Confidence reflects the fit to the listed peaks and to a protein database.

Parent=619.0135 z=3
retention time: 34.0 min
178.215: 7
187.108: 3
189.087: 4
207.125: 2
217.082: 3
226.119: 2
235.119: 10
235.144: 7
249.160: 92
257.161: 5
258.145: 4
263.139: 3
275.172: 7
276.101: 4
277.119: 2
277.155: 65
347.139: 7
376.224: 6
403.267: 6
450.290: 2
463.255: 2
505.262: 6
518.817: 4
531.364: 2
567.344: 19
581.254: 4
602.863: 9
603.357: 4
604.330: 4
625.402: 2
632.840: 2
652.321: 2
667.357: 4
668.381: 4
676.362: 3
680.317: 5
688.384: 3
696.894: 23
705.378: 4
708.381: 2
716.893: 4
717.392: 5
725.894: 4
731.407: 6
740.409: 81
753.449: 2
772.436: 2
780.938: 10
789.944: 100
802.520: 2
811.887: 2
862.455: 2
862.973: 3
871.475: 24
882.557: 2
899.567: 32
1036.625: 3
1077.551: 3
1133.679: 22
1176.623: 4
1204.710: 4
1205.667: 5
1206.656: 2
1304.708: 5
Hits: {"IYVSGMAPHPSLAKKQK": "confident, 99%"}
Modified residues: none
Calculated mass: 1854.0186 Da
Precursor error: +0.1 ppm
Matched intensity: 85%
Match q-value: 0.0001
Observed mass: 1854.019 Da
Residues the ladder does not order: S11-A13, Q16-K17
Ions assigned: 275.172: y2 +QK, 403.267: y3 +K, 531.364: y4 +K, 802.520: y7 +SLA, 899.567: y8 +P, 450.290: y8++, 1036.625: y9 +H, 518.817: y9++, 1133.679: y10 +P, 567.344: y10++, 1204.710: y11 +A, 602.863: y11++, 668.381: y12++ +M, 696.894: y13++ +G, 740.409: y14++ +S, 789.944: y15++ +V, 871.475: y16++ +Y, 277.155: b2 +IY, 376.224: b3 +V, 463.255: b4 +S, 257.161: y2-H2O, 258.145: y2-NH3, 688.384: y13-NH3++, 731.407: y14-H2O++, 780.938: y15-H2O++, 249.160: a2, 187.108: internal-VS, 207.125: internal-PH-CO, 235.119: internal-PH, 235.144: internal-YV-CO, 263.139: internal-YV, 276.101: internal-SGM, 347.139: internal-SGMA, 625.402: internal-PSLAKK

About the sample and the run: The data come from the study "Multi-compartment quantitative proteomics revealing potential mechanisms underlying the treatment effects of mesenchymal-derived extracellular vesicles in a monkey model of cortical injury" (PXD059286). The sample under study is from Macaca mulatta. The sample: material: depleted plasma; health: cortical injury of primary motor cortex; time: 14 days after injury (before second infusion). Digest: trypsin. Measured on Orbitrap Fusion Lumos (HCD).